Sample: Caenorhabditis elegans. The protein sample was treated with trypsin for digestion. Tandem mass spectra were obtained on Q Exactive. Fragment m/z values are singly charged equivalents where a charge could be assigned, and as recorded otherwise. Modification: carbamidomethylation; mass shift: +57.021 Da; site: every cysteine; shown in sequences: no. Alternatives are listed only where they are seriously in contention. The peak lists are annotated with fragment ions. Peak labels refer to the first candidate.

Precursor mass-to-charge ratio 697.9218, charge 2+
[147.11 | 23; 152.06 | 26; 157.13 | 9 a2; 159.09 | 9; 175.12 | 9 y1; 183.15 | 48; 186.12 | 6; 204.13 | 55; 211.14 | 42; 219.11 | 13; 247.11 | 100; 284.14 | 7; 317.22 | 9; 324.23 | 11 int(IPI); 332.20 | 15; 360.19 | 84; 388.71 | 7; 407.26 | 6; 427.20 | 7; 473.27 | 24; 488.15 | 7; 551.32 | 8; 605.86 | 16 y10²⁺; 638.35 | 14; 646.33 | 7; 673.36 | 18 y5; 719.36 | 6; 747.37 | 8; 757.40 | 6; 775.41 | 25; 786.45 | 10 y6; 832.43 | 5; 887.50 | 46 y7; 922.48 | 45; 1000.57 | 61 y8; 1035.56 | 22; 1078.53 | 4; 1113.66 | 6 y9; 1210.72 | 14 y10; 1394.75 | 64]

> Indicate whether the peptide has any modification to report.
No, nothing to report.

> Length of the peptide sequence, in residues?
The peptide has 12 residues.

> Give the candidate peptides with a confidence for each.
AIPILTLEQQIR
Conf.: near certain, 99%
Lower-ranked matches: none

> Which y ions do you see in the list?
y1, y5, y6, y7, y8, y9 and y10.

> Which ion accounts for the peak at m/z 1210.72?
At m/z 1210.72 the ion is y10, which denotes the last 10 residues (PILTLEQQIR), charge 1+.

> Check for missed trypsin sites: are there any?
Zero.

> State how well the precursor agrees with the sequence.
Since the calculated m/z is 697.9219, the error works out to -0.2 ppm.